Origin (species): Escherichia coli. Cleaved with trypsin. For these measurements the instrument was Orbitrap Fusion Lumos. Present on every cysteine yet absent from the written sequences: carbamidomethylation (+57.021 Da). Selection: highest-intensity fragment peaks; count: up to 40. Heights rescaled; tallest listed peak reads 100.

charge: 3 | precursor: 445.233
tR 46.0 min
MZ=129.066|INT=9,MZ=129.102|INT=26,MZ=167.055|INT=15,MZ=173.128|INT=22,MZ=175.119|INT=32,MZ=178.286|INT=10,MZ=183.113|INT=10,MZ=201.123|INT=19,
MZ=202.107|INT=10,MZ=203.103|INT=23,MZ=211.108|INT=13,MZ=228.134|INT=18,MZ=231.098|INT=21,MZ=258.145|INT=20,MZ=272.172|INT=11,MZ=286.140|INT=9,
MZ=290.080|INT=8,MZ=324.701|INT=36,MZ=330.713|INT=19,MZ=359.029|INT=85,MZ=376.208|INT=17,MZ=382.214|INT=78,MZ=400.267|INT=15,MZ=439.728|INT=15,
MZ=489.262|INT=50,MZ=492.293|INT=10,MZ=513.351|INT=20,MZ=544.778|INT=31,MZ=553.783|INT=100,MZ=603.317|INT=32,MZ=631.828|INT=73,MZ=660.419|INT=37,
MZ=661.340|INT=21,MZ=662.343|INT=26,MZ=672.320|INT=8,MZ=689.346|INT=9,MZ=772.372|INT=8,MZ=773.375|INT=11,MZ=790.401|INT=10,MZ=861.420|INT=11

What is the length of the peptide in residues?
The peptide has 12 residues.

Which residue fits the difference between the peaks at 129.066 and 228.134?
Taking the difference yields 99.068, in agreement with valine (V), residue mass 99.068.

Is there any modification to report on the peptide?
No, none.

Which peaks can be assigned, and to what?
175.119 = y1 +R, 492.293 = y4 +GFI, 324.701 = y5++ +R, 382.214 = y6++ +D, 439.728 = y7++ +D, 489.262 = y8++ +V, 553.783 = y9++ +E, 603.317 = y10++ +V, 631.828 = y11++ +G, 129.066 = b2 +AG, 228.134 = b3 +V, 861.420 = y7-NH3, 544.778 = y9-H2O++, 286.140 = GVE internal

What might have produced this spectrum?
AGVEVDDRGFIR
Confidence: 99%

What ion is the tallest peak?
The peak at m/z 553.783 belongs to y9++, i.e. the last 9 residues (EVDDRGFIR), charge 2+.

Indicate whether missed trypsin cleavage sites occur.
Missed cleavage count: 1; located after R8.

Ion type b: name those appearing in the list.
b2 and b3.